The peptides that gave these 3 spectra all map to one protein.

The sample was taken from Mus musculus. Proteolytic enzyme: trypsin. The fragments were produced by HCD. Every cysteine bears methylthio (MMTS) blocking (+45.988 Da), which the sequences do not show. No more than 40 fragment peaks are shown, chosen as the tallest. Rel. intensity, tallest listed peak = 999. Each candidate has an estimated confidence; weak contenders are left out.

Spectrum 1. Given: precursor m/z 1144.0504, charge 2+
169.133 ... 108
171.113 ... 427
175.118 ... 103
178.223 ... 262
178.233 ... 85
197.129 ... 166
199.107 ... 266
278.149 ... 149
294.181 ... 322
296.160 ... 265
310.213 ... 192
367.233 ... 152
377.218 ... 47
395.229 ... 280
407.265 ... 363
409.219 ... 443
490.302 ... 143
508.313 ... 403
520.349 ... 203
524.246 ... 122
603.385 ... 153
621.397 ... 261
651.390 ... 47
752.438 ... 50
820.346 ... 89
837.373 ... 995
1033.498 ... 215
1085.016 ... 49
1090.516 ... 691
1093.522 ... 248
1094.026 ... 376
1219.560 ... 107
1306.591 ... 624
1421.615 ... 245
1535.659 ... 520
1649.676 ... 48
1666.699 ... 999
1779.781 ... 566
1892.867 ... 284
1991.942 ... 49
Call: TPPVLIMNDSEGPVPSEDFSR
Confidence: 99%
What each peak is:
169.133 ... 108 "PV-CO internal"
171.113 ... 427 "a2"
175.118 ... 103 "y1"
178.223 ... 262 "?"
178.233 ... 85 "?"
197.129 ... 166 "PV internal"
199.107 ... 266 "b2"
278.149 ... 149 "b3-H2O"
294.181 ... 322 "PPV internal"
296.160 ... 265 "b3"
310.213 ... 192 "PVL internal"
367.233 ... 152 "a4"
377.218 ... 47 "b4-H2O"
395.229 ... 280 "b4"
407.265 ... 363 "PPVL internal"
409.219 ... 443 "y3"
490.302 ... 143 "b5-H2O"
508.313 ... 403 "b5"
520.349 ... 203 "PPVLI internal"
524.246 ... 122 "y4"
603.385 ... 153 "b6-H2O"
621.397 ... 261 "b6"
651.390 ... 47 "PPVLIM internal"
752.438 ... 50 "b7"
820.346 ... 89 "y7-NH3"
837.373 ... 995 "y7"
1033.498 ... 215 "y9"
1085.016 ... 49 "y20-NH3^2+"
1090.516 ... 691 "y10"
1093.522 ... 248 "y20^2+"
1094.026 ... 376 "y20^2+ M+1"
1219.560 ... 107 "y11"
1306.591 ... 624 "y12"
1421.615 ... 245 "y13"
1535.659 ... 520 "y14"
1649.676 ... 48 "y15-NH3"
1666.699 ... 999 "y15"
1779.781 ... 566 "y16"
1892.867 ... 284 "y17"
1991.942 ... 49 "y18"

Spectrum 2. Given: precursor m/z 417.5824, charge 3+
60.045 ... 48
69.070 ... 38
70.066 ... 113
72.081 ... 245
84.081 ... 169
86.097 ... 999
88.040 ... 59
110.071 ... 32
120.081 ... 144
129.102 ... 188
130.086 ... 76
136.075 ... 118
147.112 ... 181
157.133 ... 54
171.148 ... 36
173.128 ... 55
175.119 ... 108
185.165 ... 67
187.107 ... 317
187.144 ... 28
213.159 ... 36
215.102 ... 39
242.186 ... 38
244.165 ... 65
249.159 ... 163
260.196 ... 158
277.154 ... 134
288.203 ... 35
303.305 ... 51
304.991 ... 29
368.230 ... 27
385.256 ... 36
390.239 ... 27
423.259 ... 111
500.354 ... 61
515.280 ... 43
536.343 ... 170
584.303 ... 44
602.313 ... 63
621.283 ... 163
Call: KLGTDSILYLK
Confidence: 99%
What each peak is:
60.045 ... 48 "imm. S"
69.070 ... 38 "?"
70.066 ... 113 "?"
72.081 ... 245 "?"
84.081 ... 169 "imm. K-NH3"
86.097 ... 999 "imm. L/I"
88.040 ... 59 "imm. D"
110.071 ... 32 "?"
120.081 ... 144 "?"
129.102 ... 188 "y1-H2O"
130.086 ... 76 "y1-NH3"
136.075 ... 118 "imm. Y"
147.112 ... 181 "y1"
157.133 ... 54 "?"
171.148 ... 36 "?"
173.128 ... 55 "?"
175.119 ... 108 "?"
185.165 ... 67 "?"
187.107 ... 317 "?"
187.144 ... 28 "?"
213.159 ... 36 "?"
215.102 ... 39 "?"
242.186 ... 38 "b2"
244.165 ... 65 "?"
249.159 ... 163 "LY-CO internal"
260.196 ... 158 "y2"
277.154 ... 134 "LY internal"
288.203 ... 35 "?"
303.305 ... 51 "?"
304.991 ... 29 "?"
368.230 ... 27 "?"
385.256 ... 36 "?"
390.239 ... 27 "ILY internal"
423.259 ... 111 "y3"
500.354 ... 61 "?"
515.280 ... 43 "b5"
536.343 ... 170 "y4"
584.303 ... 44 "b6-H2O"
602.313 ... 63 "b6"
621.283 ... 163 "?"

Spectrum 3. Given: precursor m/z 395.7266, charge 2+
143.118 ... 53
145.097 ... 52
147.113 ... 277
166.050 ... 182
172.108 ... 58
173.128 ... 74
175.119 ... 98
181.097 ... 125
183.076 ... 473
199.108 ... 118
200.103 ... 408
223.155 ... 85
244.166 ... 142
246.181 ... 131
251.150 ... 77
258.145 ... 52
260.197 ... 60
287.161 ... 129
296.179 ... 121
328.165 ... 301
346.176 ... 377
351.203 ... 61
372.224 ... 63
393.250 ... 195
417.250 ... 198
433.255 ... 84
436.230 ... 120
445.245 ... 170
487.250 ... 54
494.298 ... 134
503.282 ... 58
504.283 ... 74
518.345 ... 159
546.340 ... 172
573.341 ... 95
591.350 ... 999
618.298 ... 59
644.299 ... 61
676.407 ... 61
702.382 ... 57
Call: AQPTFVK
Confidence: 98%
What each peak is:
143.118 ... 53 "?"
145.097 ... 52 "?"
147.113 ... 277 "y1"
166.050 ... 182 "?"
172.108 ... 58 "a2"
173.128 ... 74 "?"
175.119 ... 98 "?"
181.097 ... 125 "PT-H2O internal"
183.076 ... 473 "b2-NH3"
199.108 ... 118 "PT internal"
200.103 ... 408 "b2"
223.155 ... 85 "?"
244.166 ... 142 "?"
246.181 ... 131 "y2"
251.150 ... 77 "?"
258.145 ... 52 "?"
260.197 ... 60 "?"
287.161 ... 129 "?"
296.179 ... 121 "y5^2+"
328.165 ... 301 "PTF-H2O internal"
346.176 ... 377 "PTF internal"
351.203 ... 61 "y6-H2O^2+"
372.224 ... 63 "?"
393.250 ... 195 "y3"
417.250 ... 198 "?"
433.255 ... 84 "?"
436.230 ... 120 "?"
445.245 ... 170 "PTFV internal"
487.250 ... 54 "?"
494.298 ... 134 "y4"
503.282 ... 58 "?"
504.283 ... 74 "?"
518.345 ... 159 "?"
546.340 ... 172 "?"
573.341 ... 95 "y5-H2O"
591.350 ... 999 "y5"
618.298 ... 59 "?"
644.299 ... 61 "?"
676.407 ... 61 "?"
702.382 ... 57 "y6-NH3"

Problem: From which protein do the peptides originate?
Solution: Sal-like protein 4 (Sall4, Q8BX22).

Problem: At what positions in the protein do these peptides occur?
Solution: TPPVLIMNDSEGPVPSEDFSR (93-113), KLGTDSILYLK (141-151), AQPTFVK (840-846).

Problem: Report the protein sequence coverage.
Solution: 39 of 1067 amino acid residues (4%).